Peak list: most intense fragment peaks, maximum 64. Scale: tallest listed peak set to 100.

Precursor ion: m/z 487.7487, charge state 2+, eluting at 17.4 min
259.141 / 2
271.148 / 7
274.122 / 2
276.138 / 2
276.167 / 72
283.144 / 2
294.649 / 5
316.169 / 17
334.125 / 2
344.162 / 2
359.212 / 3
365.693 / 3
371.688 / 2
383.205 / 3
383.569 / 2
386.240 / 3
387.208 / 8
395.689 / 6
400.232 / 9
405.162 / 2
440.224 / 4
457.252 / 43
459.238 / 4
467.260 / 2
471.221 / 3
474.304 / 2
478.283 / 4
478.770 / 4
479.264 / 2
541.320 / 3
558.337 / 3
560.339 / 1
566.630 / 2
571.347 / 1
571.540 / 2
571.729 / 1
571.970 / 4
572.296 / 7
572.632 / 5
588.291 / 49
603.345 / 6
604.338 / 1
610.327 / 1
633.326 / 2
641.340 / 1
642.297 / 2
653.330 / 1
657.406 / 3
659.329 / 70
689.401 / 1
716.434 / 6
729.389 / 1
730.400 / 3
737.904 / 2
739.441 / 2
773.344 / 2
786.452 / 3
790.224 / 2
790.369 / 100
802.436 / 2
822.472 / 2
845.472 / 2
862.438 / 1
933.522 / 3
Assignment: AIMAMGPQR 0.99
Elemental formula: C40H71N13O11S2
Matched intensity: 62%
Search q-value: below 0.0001
Protein: Kinase, pfkB family (MXAN_3720, Q1D617)
Organism: Myxococcus xanthus
Peaks accounted for: y3 at 400.232, y4 at 457.252, y5 at 588.291, y5++ at 294.649, y6 at 659.329, y7 at 790.369, y7++ at 395.689, b3 at 316.169, b4 at 387.208, y3-NH3 at 383.205, y4-NH3 at 440.224, y6-NH3 at 642.297, y7-NH3 at 773.344, a4 at 359.212, internal-MAM at 334.125

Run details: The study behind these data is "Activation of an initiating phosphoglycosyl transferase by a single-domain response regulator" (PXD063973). Species of origin: Myxococcus xanthus DK 1622. Recorded for this sample: strain: DK1622 background; material: cells. Protein cleavage by trypsin. Fragmentation: HCD; instrument: Orbitrap Exploris 480.